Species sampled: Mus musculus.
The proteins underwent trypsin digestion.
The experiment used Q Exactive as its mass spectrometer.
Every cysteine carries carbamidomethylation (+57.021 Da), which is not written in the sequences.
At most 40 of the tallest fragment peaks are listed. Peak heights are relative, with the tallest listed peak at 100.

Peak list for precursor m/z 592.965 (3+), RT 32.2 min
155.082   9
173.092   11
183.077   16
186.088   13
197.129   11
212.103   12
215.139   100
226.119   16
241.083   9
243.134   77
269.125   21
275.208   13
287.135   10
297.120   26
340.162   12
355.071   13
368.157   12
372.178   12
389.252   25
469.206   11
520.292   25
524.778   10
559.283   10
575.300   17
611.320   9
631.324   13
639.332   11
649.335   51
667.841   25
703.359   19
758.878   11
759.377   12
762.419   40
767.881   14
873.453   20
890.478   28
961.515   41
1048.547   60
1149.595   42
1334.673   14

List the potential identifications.
LEEAGGATSAQIEMNKK
P(correct): 99%
Runners-up: -

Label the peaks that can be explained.
275.208 → y2+
389.252 → y3+
520.292 → y4+
649.335 → y5+
762.419 → y6+
890.478 → y7+
961.515 → y8+
1048.547 → y9+
524.778 → y9++
1149.595 → y10+
575.300 → y10++
639.332 → y12++
1334.673 → y13+
667.841 → y13++
703.359 → y14++
767.881 → y15++
243.134 → b2+
372.178 → b3+
631.324 → y5-H2O+
873.453 → y7-NH3+
758.878 → y15-H2O++
215.139 → a2+
155.082 → int. AT-H2O
173.092 → int. AT
186.088 → int. AGG
269.125 → int. SAQ-H2O
287.135 → int. SAQ
759.377 → y15-H2O++ M+1

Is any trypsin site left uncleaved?
After K16; 1 in total.

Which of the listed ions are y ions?
y2, y3, y4, y5, y6, y7, y8, y9, y10, y12, y13, y14 and y15.

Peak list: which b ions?
b2 and b3.